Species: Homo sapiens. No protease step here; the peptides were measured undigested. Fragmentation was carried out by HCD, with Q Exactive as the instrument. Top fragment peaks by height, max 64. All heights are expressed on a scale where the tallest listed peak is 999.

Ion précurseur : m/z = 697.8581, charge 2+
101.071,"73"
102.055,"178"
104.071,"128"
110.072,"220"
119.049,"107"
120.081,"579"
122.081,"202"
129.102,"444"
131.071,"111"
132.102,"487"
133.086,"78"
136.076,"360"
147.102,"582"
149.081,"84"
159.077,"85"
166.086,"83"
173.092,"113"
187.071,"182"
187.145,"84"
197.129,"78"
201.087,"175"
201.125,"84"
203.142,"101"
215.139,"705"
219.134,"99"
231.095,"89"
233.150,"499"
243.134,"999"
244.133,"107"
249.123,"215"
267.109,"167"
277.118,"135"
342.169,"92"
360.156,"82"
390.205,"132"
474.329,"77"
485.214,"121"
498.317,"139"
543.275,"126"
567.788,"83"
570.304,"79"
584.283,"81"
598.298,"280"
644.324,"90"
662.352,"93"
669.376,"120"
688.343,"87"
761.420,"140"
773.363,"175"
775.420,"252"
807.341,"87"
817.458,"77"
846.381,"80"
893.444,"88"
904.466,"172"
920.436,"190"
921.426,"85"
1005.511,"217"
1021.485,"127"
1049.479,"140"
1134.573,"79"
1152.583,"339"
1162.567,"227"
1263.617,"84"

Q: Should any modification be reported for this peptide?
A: No modification to report.

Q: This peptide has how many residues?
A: 12 amino acid residues.

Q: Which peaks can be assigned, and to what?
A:
132.102,y1 +L
233.150,y2 +T
474.329,y4 +KI
775.420,y7 +GED
904.466,y8 +E
1005.511,y9 +T
1152.583,y10 +F
243.134,b2 +IE
390.205,b3 +F
1049.479,b9
1162.567,b10 +I
1263.617,b11 +T
1134.573,y10-H2O
567.788,y10-H2O++
215.139,a2
1021.485,a9
159.077,EG-CO internal
187.071,EG internal
249.123,FT internal
277.118,EF internal
102.055,imm E
120.081,imm F

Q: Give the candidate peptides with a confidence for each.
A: IEFTEGEDKITL (99%)

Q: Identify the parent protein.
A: Vigilin (HDLBP, Q00341), residues 399 to 410.

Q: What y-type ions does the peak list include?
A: y1, y2, y4, y7, y8, y9 and y10.

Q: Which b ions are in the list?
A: b2, b3, b9, b10 and b11.

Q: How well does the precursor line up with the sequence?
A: Compared with the calculated m/z (697.8561), the error amounts to +2.8 ppm.